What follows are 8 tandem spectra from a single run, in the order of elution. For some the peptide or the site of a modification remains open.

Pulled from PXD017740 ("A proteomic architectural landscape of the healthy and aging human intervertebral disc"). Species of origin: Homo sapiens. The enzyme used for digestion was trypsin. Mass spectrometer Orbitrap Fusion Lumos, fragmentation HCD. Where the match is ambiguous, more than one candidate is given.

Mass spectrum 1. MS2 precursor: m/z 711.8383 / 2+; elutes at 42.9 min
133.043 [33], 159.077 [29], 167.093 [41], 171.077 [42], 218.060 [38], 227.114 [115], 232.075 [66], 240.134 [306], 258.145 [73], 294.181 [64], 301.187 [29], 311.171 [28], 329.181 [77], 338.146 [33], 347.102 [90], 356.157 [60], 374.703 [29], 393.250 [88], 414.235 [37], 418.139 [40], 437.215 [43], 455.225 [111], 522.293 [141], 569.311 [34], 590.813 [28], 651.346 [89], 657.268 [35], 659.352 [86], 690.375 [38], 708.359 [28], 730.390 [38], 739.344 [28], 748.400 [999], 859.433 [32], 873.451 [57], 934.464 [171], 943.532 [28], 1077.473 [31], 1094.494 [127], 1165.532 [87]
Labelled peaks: 748.40 (y7); 240.13 (b3-H2O); 934.46 (y9); 522.29 (PPVVE internal); 1094.49 (y10); 227.11 (y2); 455.23 (y4); 347.10 (C(cam)GE internal); 651.35 (y6); 393.25 (PPVV internal); 1165.53 (y11); 659.35 (PPVVEH internal); 329.18 (b4); 258.15 (b3); 232.08 (AC(cam) internal); 294.18 (PPV internal); 356.16 (y3); 437.22 (y4-H2O); 418.14 (AC(cam)GE internal); 218.06 (C(cam)G internal); 730.39 (y7-H2O); 657.27 (b7-H2O); 338.15 (y3-H2O); 133.04 (C(cam) immonium); 859.43 (y8-H2O); 159.08 (b2); 374.70 (y7 2+); 301.19 (a4); 311.17 (b4-H2O)
First choice: GTVAC(cam)GEPPVVEHA (99%)
Chemical formula: C60H95N17O21S; Cleavages seen: 9 of 13; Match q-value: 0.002; Source protein: Aggrecan core protein (ACAN, P16112); Termini: one end was not made by the enzyme

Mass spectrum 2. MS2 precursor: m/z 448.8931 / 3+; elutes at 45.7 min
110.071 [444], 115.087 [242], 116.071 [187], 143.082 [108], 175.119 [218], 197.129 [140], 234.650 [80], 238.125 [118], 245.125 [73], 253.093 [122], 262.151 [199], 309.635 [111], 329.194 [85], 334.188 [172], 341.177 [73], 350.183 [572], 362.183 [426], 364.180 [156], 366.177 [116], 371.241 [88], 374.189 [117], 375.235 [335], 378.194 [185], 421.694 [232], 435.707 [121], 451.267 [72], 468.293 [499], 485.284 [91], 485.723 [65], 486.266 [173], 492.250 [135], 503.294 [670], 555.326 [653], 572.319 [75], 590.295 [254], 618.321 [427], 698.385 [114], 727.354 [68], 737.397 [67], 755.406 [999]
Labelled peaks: 503.29 (y4); 110.07 (H immonium); 362.18 (b3-H2O); 375.24 (y3); 590.30 (b5-H2O); 421.69 (b7 2+); 175.12 (y1); 262.15 (y2); 486.27 (y4-NH3); 364.18 (b6-H2O 2+); 366.18 (HLD internal); 485.28 (y4-H2O); 245.13 (y2-NH3); 727.35 (b6-H2O); 485.72 (b8 2+)
First choice: ELHLDHN(-nh3)QISR (40%)

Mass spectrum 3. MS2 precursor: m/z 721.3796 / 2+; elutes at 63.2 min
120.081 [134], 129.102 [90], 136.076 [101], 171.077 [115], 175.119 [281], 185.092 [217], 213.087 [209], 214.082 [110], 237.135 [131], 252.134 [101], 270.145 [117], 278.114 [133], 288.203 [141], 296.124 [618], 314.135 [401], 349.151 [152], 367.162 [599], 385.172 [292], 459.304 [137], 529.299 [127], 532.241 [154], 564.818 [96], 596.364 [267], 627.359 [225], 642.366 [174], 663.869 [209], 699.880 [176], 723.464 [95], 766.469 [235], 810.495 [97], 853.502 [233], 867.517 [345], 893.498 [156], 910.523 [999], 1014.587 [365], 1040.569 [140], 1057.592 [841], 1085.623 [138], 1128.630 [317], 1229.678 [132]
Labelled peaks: 910.52 (y8); 1057.59 (y9); 296.12 (b3-H2O); 367.16 (b4-H2O); 314.14 (b3); 1128.63 (y10); 385.17 (b4); 175.12 (y1); 596.36 (y4); 766.47 (y6); 853.50 (y7); 185.09 (a2); 663.87 (y12 2+); 213.09 (b2); 893.50 (y8-NH3); 532.24 (b5); 349.15 (FGSG internal); 288.20 (y2); 1040.57 (y9-NH3); 459.30 (y3); 120.08 (F immonium); 1229.68 (y11); 529.30 (y9 2+); 270.15 (PTA internal); 252.13 (PTA-H2O internal); 564.82 (y10 2+)
First choice: DPTAFGSGIHK(carb)IR (90%)
Chemical formula: C63H100N20O19; Cleavages seen: 11 of 12; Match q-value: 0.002; Source protein: Hyaluronan and proteoglycan link protein 1 (HAPLN1, P10915)

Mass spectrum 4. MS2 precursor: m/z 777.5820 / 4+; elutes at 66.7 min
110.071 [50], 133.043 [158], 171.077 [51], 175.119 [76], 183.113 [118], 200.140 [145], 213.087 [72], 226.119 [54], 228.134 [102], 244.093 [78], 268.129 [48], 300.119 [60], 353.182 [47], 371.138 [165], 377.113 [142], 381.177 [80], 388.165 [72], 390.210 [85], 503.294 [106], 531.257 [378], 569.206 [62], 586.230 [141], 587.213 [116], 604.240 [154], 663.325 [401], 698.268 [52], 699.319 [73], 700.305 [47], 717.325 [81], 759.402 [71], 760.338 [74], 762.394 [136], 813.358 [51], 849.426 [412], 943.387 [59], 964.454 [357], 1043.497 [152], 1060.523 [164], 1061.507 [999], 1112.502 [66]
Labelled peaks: 1061.51 (y9); 849.43 (y7); 663.33 (y5); 531.26 (y9 2+); 964.45 (y8); 371.14 (b3-NH3); 133.04 (C(cam) immonium); 604.24 (b5); 1043.50 (y9-H2O); 200.14 (a2); 377.11 (C(cam)TD internal); 586.23 (b5-H2O); 762.39 (y6); 587.21 (b5-NH3); 503.29 (y4); 228.13 (b2); 390.21 (y3); 717.33 (b6); 244.09 (NE internal); 175.12 (y1); 699.32 (b6-H2O); 388.17 (b3); 213.09 (PN(deam) internal); 300.12 (PN(deam)S internal); 943.39 (b8-NH3); 813.36 (b7-H2O); 110.07 (H immonium)
First choice: QVC(cam)TDINEC(cam)ETGQHNC(cam)VPN(deam)SVC(cam)INTR isolated at M+1 (90%)
Chemical formula: C121H196N40O48S4; Cleavages seen: 12 of 25; Source protein: Cartilage oligomeric matrix protein (COMP, P49747)

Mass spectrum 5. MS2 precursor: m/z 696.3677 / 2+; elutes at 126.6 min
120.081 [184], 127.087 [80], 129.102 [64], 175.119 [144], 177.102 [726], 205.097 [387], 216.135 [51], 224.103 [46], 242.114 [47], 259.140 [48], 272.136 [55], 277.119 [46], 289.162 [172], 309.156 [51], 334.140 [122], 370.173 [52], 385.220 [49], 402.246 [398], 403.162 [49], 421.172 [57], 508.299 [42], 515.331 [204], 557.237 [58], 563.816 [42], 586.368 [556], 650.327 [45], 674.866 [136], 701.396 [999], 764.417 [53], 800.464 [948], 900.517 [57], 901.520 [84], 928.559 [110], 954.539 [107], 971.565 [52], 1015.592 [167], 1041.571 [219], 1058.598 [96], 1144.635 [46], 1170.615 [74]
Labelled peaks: 701.40 (y6); 800.46 (y7); 177.10 (a2); 586.37 (y5); 402.25 (y3); 205.10 (b2); 1041.57 (y9-NH3); 515.33 (y4); 120.08 (F immonium); 289.16 (y2); 175.12 (y1); 334.14 (b3); 954.54 (y8-NH3); 1058.60 (y9); 1170.62 (y10-NH3); 421.17 (b4); 272.14 (y2-NH3); 971.57 (y8); 403.16 (b4-H2O); 385.22 (y3-NH3); 259.14 (SK(carb) internal); 277.12 (FE internal)
First choice: GFESK(carb)VDAILNR (90%)
Chemical formula: C60H98N18O20; Cleavages seen: 10 of 11; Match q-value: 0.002; Source protein: Collagen alpha-3(VI) chain (COL6A3, P12111)

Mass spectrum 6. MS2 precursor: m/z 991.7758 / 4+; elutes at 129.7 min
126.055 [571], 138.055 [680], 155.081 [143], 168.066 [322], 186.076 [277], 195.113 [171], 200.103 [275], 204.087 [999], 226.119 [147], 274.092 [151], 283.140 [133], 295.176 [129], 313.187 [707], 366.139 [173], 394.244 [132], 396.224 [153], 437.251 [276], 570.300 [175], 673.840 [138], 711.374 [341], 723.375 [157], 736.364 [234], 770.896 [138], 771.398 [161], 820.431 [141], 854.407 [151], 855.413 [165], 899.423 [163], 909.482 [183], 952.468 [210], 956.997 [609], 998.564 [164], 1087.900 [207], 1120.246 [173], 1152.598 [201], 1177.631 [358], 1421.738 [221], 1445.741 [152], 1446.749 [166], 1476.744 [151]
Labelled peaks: 313.19 (b3); 957.00 (y18 2+); 1177.63 (y10); 437.25 (PPGGK internal); 200.10 (b2); 855.41 (y7 13C); 1445.74 (y27-H2O 2+); 854.41 (y7); 1476.74 (y13); 394.24 (b4-H2O); 295.18 (b3-H2O)
First choice: QALVPPPPPGTPYELSLHGVPPGGKPSDPIIYQGIMDK isolated at M+1 (60%)

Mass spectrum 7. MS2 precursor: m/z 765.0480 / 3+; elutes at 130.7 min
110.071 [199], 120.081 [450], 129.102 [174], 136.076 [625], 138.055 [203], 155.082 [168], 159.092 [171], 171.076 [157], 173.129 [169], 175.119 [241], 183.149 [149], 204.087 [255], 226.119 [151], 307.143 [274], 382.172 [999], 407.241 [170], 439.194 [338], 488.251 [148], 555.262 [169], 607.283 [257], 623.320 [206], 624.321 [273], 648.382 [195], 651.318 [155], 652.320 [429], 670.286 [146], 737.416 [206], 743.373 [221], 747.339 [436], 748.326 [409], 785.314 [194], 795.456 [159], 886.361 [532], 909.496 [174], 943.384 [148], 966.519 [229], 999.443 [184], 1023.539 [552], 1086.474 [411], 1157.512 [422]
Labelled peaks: 1023.54 (b8); 886.36 (y7); 120.08 (F immonium); 1157.51 (y10); 1086.47 (y9); 307.14 (y2); 110.07 (H immonium); 648.38 (b5); 785.31 (y6); 999.44 (y8); 909.50 (b7); 129.10 (y1-H2O); 407.24 (b3); 555.26 (y4); 795.46 (b6); 670.29 (y5)
First choice: VIH(cam)LQFNNIASITDDTFC(cam)K (55%) or (cam)-VIHLQFNNIASITDDTFC(cam)K (15%)
The fragments leave the site open.

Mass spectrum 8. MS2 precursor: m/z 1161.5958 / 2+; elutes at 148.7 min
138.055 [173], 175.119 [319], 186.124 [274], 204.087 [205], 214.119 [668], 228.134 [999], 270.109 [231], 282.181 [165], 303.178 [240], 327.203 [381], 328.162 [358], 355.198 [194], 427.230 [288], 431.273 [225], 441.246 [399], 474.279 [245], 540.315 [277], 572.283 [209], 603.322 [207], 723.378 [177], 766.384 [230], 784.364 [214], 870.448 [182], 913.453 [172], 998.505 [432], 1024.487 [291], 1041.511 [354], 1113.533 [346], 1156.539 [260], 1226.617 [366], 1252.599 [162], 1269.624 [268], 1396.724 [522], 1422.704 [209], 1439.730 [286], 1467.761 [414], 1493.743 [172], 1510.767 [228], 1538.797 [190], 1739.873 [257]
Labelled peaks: 228.13 (b2); 214.12 (NV internal); 998.51 (y17 2+); 441.25 (b4); 327.20 (b3); 328.16 (NVN internal); 1041.51 (y7); 175.12 (y1); 1024.49 (y7-NH3); 427.23 (NVNV internal); 1439.73 (y11); 540.32 (b5); 186.12 (NV-CO internal); 1269.62 (y9); 1156.54 (y8); 474.28 (y3); 303.18 (y2); 766.38 (y5); 1510.77 (y12); 1422.70 (y11-NH3); 603.32 (y4); 1538.80 (b15-H2O); 723.38 (b7-H2O); 913.45 (y6); 1493.74 (y12-NH3); 1252.60 (y9-NH3)
First choice: INVNVNSAAGLLDQFYEK(carb)QR (40%)